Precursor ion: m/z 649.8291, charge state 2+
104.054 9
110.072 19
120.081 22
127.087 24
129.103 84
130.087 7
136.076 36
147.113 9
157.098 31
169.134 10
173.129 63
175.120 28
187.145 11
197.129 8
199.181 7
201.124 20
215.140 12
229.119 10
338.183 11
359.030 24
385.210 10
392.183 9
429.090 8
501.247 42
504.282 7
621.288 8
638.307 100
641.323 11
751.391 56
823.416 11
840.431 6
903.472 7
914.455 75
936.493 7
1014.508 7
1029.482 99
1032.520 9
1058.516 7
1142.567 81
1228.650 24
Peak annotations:
y1: 175.120
y2: 338.183
y3: 501.247
y4: 638.307
y5: 751.391
y6: 914.455
y7: 1029.482
y8: 1142.567
b2: 157.098
b4: 385.210
a2: 129.103
prec-NH3 2+: 641.323
int LD-CO: 201.124
int LD: 229.119
int LDY: 392.183
immonium H: 110.072
immonium Y: 136.076
Ranked matches: {"GVLDYLHYYR": "very strong"}
Chemical formula: C62H87N15O16
Monoisotopic mass: 1297.6455 Da
Explained intensity: 70%

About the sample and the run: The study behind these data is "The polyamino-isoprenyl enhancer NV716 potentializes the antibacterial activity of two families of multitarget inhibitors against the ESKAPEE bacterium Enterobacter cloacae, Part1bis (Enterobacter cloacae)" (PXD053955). Source organism: Enterobacter cloacae. The sample: strain: ATCC 23355; material: cell lysate; extract: streptavidin enrichment of click-labelled proteins. For digestion, trypsin was used. The experiment used Q Exactive Plus as its mass spectrometer. Note that fragments of known charge are reported as if singly charged.